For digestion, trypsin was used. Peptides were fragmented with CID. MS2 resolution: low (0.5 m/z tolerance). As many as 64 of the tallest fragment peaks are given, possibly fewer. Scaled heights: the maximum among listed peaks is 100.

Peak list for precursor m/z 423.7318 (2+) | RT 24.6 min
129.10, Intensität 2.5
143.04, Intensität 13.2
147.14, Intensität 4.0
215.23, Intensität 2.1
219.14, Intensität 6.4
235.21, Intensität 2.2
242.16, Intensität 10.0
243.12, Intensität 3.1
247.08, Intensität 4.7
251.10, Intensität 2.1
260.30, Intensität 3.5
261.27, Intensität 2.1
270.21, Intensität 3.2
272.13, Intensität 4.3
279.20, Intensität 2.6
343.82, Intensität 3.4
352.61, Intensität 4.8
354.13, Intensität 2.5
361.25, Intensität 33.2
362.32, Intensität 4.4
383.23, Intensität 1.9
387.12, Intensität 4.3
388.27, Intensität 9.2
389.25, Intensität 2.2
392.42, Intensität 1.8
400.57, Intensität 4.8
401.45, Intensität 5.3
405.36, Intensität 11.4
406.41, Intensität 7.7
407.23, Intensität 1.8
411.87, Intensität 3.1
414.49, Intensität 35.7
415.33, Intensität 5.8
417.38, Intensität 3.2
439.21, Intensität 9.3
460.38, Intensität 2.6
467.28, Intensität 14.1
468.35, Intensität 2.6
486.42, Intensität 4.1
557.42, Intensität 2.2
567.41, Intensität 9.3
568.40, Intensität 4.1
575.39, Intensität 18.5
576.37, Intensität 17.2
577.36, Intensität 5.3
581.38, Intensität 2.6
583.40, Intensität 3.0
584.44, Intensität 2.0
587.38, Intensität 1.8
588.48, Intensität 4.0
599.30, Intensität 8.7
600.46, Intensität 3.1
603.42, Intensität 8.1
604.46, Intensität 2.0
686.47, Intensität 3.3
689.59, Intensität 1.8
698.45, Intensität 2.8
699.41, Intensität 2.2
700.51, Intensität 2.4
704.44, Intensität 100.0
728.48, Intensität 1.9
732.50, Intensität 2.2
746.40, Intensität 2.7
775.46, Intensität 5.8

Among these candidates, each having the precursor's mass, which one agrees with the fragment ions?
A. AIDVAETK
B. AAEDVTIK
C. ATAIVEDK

The answer is AAEDVTIK, option B.

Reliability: 0.99
Annotation: 129.10 y1-H2O, 143.04 b2, 147.14 y1, 242.16 y2-H2O, 260.30 y2, 272.13 b3, 361.25 y3, 362.32 y3 M+1, 387.12 b4, 388.27 y7^2, 414.49 parent-H2O^2, 460.38 y4, 557.42 y5-H2O, 575.39 y5, 587.38 b6, 686.47 y6-H2O, 700.51 b7, 704.44 y6, 775.46 y7